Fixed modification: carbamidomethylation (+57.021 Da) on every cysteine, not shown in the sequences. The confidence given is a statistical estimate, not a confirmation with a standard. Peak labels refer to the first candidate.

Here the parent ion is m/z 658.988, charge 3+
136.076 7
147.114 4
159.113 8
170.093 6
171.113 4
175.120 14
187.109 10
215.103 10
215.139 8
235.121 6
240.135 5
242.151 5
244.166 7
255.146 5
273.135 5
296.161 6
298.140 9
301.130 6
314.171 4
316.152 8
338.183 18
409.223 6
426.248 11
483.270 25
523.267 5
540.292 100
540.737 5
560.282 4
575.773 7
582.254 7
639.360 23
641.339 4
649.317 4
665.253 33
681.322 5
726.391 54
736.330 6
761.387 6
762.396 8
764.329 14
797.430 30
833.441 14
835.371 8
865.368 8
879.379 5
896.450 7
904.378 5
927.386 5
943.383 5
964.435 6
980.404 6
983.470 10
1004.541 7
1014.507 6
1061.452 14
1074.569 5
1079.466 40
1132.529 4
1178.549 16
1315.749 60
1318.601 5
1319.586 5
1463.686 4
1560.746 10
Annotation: [(175.12, "y1"), (426.25, "y4"), (483.27, "y5"), (540.29, "y6"), (639.36, "y7"), (726.39, "y8"), (797.43, "y9"), (1463.69, "y15"), (1560.75, "y16"), (215.10, "b2"), (316.15, "b3"), (964.44, "b9"), (1079.47, "b10"), (255.15, "y2-NH3"), (409.22, "y4-NH3"), (523.27, "y6-NH3"), (298.14, "b3-H2O"), (1061.45, "b10-H2O"), (1318.60, "b13-H2O"), (187.11, "a2"), (171.11, "int(VA)"), (235.12, "int(PH)"), (665.25, "int(PHDAED)")]
Putative peptide: VDTVPHDAEDVASVGGPGPR
Posterior probability: 99%
Elemental formula: C83H131N25O31; Intensity explained: 56%; Bond coverage: 13 of 19; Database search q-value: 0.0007; Organism: Sordaria macrospora; Observed mass: 1973.942 Da; Order not shown by the fragments: V1-D2, H6-E9, P17-P19

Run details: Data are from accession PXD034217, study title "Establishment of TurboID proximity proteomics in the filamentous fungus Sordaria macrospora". Species of origin: Sordaria macrospora. Recorded for this sample: material: mycelium; medium: Sordaria Westergaard's medium with 50 nM biotin and 40 mg/L arginine; time: 4 days growth; treatment: biotin boost 10 µM, 30 min; extract: biotin affinity purification (Strep-Tactin). Digest: trypsin. Instrument for these spectra: Q Exactive HF. Note that fragments of known charge are reported as if singly charged.